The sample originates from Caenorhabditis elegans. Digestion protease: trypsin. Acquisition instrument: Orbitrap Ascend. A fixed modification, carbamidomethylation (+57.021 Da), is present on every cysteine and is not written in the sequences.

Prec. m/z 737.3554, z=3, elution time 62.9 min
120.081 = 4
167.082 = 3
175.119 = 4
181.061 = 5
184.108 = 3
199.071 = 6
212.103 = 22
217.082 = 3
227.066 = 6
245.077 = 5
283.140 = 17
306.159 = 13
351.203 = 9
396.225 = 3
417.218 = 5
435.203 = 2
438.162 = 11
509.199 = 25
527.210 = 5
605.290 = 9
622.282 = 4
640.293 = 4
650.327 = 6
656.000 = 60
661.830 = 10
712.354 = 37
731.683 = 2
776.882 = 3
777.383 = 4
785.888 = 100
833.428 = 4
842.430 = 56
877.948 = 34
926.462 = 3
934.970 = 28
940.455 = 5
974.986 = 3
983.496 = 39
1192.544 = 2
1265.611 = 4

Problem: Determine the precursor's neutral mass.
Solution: From (m/z − 1.00728) × 3 we get 2209.044 Da.

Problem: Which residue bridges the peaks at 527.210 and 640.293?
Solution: The gap amounts to 113.083; the matching residue is leucine or isoleucine (L/I) at residue mass 113.084.

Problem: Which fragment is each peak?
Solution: 120.081 = immonium F | 175.119 = y(1) | 184.108 = int PN-CO | 212.103 = int PN | 217.082 = a(2) | 227.066 = b(2)-H2O | 245.077 = b(2) | 283.140 = int PNA | 306.159 = y(2) | 396.225 = int PNAL | 417.218 = y(6) 2+ | 435.203 = y(3) | 438.162 = b(4)-H2O | 509.199 = b(5)-H2O | 527.210 = b(5) | 605.290 = y(9) 2+ | 622.282 = b(6)-H2O | 640.293 = b(6) | 656.000 = y(16) 3+ | 661.830 = y(10) 2+ | 712.354 = y(11) 2+ | 731.683 = precursor-NH3 3+ | 776.882 = y(12)-H2O 2+ | 777.383 = y(12)-H2O 2+ isotope | 785.888 = y(12) 2+ | 833.428 = y(6) | 842.430 = y(13) 2+ | 877.948 = y(14) 2+ | 926.462 = y(15)-NH3 2+ | 934.970 = y(15) 2+ | 974.986 = y(16)-NH3 2+ | 983.496 = y(16) 2+ | 1192.544 = y(9)-NH3

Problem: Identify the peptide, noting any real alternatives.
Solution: EDPNALFTLFNDRIEEMR
Assignment confidence: 99%
Other contenders: none in contention